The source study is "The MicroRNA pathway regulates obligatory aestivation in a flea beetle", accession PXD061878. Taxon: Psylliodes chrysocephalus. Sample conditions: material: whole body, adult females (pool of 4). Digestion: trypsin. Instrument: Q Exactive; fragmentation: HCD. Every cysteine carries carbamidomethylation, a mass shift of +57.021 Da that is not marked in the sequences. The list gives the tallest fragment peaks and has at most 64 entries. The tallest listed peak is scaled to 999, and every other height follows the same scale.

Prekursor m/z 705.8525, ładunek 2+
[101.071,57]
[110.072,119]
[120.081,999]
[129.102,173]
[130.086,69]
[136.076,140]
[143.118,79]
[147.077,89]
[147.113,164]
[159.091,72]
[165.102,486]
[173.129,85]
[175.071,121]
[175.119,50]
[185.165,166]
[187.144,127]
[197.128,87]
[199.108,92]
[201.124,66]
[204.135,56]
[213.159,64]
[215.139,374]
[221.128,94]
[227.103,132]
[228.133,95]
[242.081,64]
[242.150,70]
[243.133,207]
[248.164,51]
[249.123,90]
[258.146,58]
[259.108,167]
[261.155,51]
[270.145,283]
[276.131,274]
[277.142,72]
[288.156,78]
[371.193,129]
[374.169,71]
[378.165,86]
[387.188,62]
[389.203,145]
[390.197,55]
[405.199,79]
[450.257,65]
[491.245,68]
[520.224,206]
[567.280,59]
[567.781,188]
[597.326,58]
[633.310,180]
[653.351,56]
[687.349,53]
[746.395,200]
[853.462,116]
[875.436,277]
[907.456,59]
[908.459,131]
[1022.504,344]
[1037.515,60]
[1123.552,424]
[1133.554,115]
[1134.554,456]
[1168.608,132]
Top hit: SSITFEIIDEEK
Probability correct: 0.99
Could also be: none
Calculated mass: 1409.6926 Da
From protein: Peptidase M16C associated domain-containing protein (PSYICH_LOCUS8755, A0A9P0CYU9)
Taxon: Psylliodes chrysocephalus
Measured neutral mass: 1409.690 Da
Order not shown by the fragments: none
Marked peaks: 147.11 y1, 405.20 y3, 520.22 y4, 633.31 y5, 746.40 y6, 875.44 y7, 1022.50 y8, 1123.55 y9, 175.07 b2, 288.16 b3, 389.20 b4, 129.10 y1-H2O, 130.09 y1-NH3, 258.15 y2-H2O, 387.19 y3-H2O, 270.15 b3-H2O, 371.19 b4-H2O, 147.08 a2, 173.13 SI-CO internal, 187.14 IT-CO internal, 197.13 IT-H2O internal, 201.12 SI internal, 215.14 IT internal, 221.13 TF-CO internal, 243.13 EI internal, 249.12 TF internal, 378.17 TFE internal, 120.08 imm(F)